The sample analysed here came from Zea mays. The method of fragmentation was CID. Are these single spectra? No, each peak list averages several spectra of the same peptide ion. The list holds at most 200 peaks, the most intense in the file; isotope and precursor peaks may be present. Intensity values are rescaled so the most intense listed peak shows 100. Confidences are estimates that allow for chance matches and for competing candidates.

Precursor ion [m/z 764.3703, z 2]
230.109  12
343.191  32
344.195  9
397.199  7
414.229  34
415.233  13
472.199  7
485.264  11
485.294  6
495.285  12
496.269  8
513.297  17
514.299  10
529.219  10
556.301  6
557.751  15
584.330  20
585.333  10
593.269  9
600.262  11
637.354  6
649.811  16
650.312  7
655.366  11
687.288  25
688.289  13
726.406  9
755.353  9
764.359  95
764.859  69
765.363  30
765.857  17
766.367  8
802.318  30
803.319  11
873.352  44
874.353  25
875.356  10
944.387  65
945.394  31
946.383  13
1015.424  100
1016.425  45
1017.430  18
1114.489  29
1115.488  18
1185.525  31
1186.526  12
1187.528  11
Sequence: TQLAVAAADSAGC(+57.02)HR
Estimated confidence: 99%
Modified residues: carbamidomethylation on C13
Chemical formula: C61H102N22O22S
Monoisotopic mass: 1526.7260 Da
Bonds covered: 11 of 14
Residues whose order the peaks leave open: T1-Q2, C13-R15
Identified fragments:
y3	472.20
y4	529.22
y5	600.26
y6	687.29
y7	802.32
y8	873.35
y9	944.39
y10	1015.42
y11	1114.49
y11^2+	557.75
y12	1185.53
y12^2+	593.27
y13^2+	649.81
b2	230.11
b3	343.19
b4	414.23
b5	513.30
b6	584.33
b7	655.37
b8	726.41
b4-NH3	397.20
b5-H2O	495.29
b5-NH3	496.27
b7-H2O	637.35
a5	485.29
p-H2O^2+	755.35
p^2+	764.36
b3 13C	344.20
b4 13C	415.23
b5 13C	514.30
b6 13C	585.33
y13^2+ 13C	650.31
y6 13C	688.29
p^2+ 13C	764.86
p^2+ 13C2	765.36
p^2+ 13C3	765.86
y7 13C	803.32
y8 13C	874.35
y8 13C2	875.36
y9 13C	945.39
y9 13C2	946.38
y10 13C	1016.43
y10 13C2	1017.43
y11 13C	1115.49
y12 13C	1186.53
y12 13C2	1187.53